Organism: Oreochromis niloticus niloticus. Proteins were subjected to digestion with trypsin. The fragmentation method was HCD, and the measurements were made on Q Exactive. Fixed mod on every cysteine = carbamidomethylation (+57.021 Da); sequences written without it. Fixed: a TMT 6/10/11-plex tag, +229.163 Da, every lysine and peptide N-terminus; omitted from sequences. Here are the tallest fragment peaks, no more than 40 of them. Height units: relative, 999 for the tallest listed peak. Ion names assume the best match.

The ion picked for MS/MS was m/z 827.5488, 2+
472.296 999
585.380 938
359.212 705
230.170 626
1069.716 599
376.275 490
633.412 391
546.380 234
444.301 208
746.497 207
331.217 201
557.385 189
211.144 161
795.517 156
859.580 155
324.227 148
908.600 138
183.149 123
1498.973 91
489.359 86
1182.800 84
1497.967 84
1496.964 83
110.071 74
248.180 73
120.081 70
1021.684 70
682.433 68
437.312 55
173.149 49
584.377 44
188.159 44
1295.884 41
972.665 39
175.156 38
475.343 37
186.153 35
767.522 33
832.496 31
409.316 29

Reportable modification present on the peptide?
No, nothing to report.

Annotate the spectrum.
183.15 (int LP-CO) | 211.14 (int LP) | 230.17 (whole tag) | 324.23 (int LLP) | 331.22 (a1) | 359.21 (b1) | 376.28 (y1) | 437.31 (int LLPI) | 444.30 (a2) | 472.30 (b2) | 489.36 (y2) | 546.38 (y3) | 557.39 (a3) | 585.38 (b3) | 633.41 (y4) | 682.43 (b4) | 746.50 (y5) | 767.52 (a5) | 795.52 (b5) | 859.58 (y6) | 908.60 (b6) | 972.67 (y7) | 1021.68 (b7) | 1069.72 (y8) | 1182.80 (y9) | 1295.88 (y10)

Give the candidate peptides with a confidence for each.
  ELLPILISGIK (confidence 99%)

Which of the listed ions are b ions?
b1, b2, b3, b4, b5, b6 and b7.

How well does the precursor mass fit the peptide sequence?
m/z calculated: 827.5496. Resulting error: -1.0 ppm.